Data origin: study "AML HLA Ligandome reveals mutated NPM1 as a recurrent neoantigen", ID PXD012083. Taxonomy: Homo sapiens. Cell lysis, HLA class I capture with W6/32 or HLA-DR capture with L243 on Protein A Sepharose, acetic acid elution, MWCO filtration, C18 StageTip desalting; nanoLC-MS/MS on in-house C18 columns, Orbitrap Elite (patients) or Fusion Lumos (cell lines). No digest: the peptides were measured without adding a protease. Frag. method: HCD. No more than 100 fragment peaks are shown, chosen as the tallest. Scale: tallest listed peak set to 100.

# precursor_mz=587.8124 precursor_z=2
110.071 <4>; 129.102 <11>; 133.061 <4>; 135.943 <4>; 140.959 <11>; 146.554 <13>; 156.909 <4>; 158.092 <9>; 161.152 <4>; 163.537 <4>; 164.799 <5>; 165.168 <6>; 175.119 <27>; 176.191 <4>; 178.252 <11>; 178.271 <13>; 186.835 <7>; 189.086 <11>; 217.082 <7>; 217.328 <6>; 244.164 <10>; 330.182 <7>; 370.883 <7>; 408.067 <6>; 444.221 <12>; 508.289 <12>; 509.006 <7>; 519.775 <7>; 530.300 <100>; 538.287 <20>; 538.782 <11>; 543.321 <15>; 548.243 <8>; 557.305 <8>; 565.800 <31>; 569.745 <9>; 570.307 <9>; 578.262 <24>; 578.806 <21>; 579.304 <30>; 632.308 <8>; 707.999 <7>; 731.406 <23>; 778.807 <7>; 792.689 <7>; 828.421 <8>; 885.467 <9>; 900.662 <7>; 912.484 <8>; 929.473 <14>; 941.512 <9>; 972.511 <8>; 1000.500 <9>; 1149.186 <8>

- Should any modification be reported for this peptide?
  No reportable modification.

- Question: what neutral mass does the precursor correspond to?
  Multiplying (m/z − 1.00728) by 2 gives a neutral mass of 1173.610 Da.

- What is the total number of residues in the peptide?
  Residue count: 11.

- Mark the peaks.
  y1 +R = 175.119 | y5 = 543.321 | y7 +TS = 731.406 | y10++ +TAR = 530.300 | b2 +DT = 217.082 | b4 +AR = 444.221 | b6 +TS = 632.308 | b8 +PV = 828.421 | b9 +T = 929.473 | b10 +A = 1000.500 | y1-NH3 = 158.092 | y3-NH3 = 330.182 | y9-NH3 = 941.512 | a2 = 189.086 | a10 = 972.511 | parent-H2O++ = 578.806 | parent-NH3++ = 579.304

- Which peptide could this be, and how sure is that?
  DTARTSPVTAR
Conf.: confident
Other possibilities: none

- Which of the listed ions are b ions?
  b2, b4, b6, b8, b9 and b10.

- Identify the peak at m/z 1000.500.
  That peak, m/z 1000.500, is b10: the first 10 residues (DTARTSPVTA), charge 1+.

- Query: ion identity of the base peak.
  Peak m/z 530.300 -> y10++: the last 10 residues (TARTSPVTAR), charge 2+.